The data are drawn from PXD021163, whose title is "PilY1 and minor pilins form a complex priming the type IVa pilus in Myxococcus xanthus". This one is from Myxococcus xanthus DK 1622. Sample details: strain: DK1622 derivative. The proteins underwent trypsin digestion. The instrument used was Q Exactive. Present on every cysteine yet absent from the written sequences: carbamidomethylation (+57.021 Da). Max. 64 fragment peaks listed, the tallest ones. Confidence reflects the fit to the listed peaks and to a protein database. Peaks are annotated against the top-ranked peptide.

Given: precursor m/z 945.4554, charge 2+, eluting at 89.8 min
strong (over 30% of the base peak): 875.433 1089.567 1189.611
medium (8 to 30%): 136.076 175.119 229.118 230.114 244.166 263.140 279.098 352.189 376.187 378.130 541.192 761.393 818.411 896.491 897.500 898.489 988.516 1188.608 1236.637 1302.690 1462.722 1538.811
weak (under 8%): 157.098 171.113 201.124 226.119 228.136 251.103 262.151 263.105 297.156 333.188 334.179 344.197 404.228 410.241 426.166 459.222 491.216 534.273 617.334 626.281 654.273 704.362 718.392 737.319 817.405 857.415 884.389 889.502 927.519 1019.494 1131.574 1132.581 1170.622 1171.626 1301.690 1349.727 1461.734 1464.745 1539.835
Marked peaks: 175.119 [y1], 262.151 [y2], 333.188 [y3], 404.228 [y4], 617.334 [y7], 704.362 [y8], 761.393 [y9], 818.411 [y10], 875.433 [y11], 988.516 [y12], 1089.567 [y13], 1236.637 [y14], 1349.727 [y15], 1464.745 [y16], 279.098 [b2], 426.166 [b3], 541.192 [b4], 654.273 [b5], 857.415 [y11-H2O], 884.389 [b7-H2O], 251.103 [a2], 626.281 [a5], 157.098 [internal GV], 171.113 [internal IG], 201.124 [internal DL-CO], 228.136 [internal IGG], 229.118 [internal DL], 230.114 [internal AAS], 263.105 [internal DF], 376.187 [internal FDL], 378.130 [internal DFD], 491.216 [internal DFDL], 136.076 [imm(Y)]
Call: YDFDLFTIGGGSGGVAASR
Reliability: very strong
PTMs: none; Elemental formula: C84H124N22O28; Mass error: +0.4 ppm; Intensity explained: 63%; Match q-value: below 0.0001; Protein: Glutathione reductase (gor, Q1D9Y5); Residues: 4-22; Protein's organism: Myxococcus xanthus; Order not shown by the fragments: Y1-D2, G13-V15